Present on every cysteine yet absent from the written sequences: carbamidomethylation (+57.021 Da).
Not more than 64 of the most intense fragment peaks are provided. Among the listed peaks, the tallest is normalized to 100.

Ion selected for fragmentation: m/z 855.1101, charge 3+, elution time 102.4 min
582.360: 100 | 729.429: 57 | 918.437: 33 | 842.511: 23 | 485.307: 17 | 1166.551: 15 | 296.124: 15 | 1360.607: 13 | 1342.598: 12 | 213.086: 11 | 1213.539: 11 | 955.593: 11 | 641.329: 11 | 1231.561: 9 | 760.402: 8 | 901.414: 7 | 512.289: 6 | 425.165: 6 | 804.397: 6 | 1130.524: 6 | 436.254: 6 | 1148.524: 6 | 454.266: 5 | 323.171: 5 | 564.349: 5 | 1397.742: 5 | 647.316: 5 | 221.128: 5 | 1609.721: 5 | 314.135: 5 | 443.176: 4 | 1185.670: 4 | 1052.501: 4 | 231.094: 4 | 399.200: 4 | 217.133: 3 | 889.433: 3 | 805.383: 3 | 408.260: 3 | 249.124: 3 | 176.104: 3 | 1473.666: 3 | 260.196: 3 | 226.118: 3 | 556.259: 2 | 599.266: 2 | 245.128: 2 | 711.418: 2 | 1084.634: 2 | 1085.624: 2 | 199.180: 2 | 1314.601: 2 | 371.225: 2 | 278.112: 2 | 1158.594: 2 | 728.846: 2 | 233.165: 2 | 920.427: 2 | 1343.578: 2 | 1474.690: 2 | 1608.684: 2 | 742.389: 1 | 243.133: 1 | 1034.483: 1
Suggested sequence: FTPPGFIEYNPDTELIFPPQLK
Certainty: confident
Chemical formula: C124H179N25O34; Theoretical neutral mass: 2562.3046 Da; Precursor error: +1.5 ppm; Intensity explained: 71%; Bonds covered: 14 of 21; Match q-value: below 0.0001; Protein match: xanthine dehydrogenase (SMACR_04084, A0A8S8ZLZ7); Position in protein: 230-251; Species: Sordaria macrospora; Observed mass: 2562.308 Da; Residues the ladder does not order: F1-T2, P3-F6, P11-D12, P19-Q20, L21-K22
Fragment ions:
582.360: 100 [y5] | 729.429: 57 [y6] | 918.437: 33 [unassigned] | 842.511: 23 [y7] | 485.307: 17 [y4] | 1166.551: 15 [b10] | 296.124: 15 [int. PDT-H2O] | 1360.607: 13 [b12-H2O] | 1342.598: 12 [unassigned] | 213.086: 11 [int. PD] | 1213.539: 11 [unassigned] | 955.593: 11 [y8] | 641.329: 11 [int. PPGFIE] | 1231.561: 9 [unassigned] | 760.402: 8 [b7] | 901.414: 7 [unassigned] | 512.289: 6 [int. PPGFI] | 425.165: 6 [unassigned] | 804.397: 6 [unassigned] | 1130.524: 6 [unassigned] | 436.254: 6 [int. PPQL] | 1148.524: 6 [b10-H2O] | 454.266: 5 [unassigned] | 323.171: 5 [int. PPQ] | 564.349: 5 [unassigned] | 1397.742: 5 [unassigned] | 647.316: 5 [b6] | 221.128: 5 [a2] | 1609.721: 5 [unassigned] | 314.135: 5 [int. PDT] | 443.176: 4 [int. PDTE] | 1185.670: 4 [y10] | 1052.501: 4 [b9] | 231.094: 4 [unassigned] | 399.200: 4 [int. PPGF] | 217.133: 3 [int. FP-CO] | 889.433: 3 [b8] | 805.383: 3 [unassigned] | 408.260: 3 [unassigned] | 249.124: 3 [b2] | 176.104: 3 [unassigned] | 1473.666: 3 [unassigned] | 260.196: 3 [y2] | 226.118: 3 [int. PQ] | 556.259: 2 [int. PDTEL] | 599.266: 2 [unassigned] | 245.128: 2 [int. FP] | 711.418: 2 [unassigned] | 1084.634: 2 [y9] | 1085.624: 2 [unassigned] | 199.180: 2 [unassigned] | 1314.601: 2 [unassigned] | 371.225: 2 [y3-NH3] | 278.112: 2 [int. YN] | 1158.594: 2 [unassigned] | 728.846: 2 [unassigned] | 233.165: 2 [unassigned] | 920.427: 2 [unassigned] | 1343.578: 2 [unassigned] | 1474.690: 2 [unassigned] | 1608.684: 2 [unassigned] | 742.389: 1 [b7-H2O] | 243.133: 1 [int. IE] | 1034.483: 1 [b9-H2O]

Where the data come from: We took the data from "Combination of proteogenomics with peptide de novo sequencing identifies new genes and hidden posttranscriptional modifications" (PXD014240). The sample was obtained from Sordaria macrospora. Sample conditions: strain: R19027 (wild type); genotype: wild type; genome: PRJNA391581; material: mycelium; time: 7 days; medium: BMM liquid medium; method: trypsin digestion, pH 8. Proteolysis was carried out with trypsin.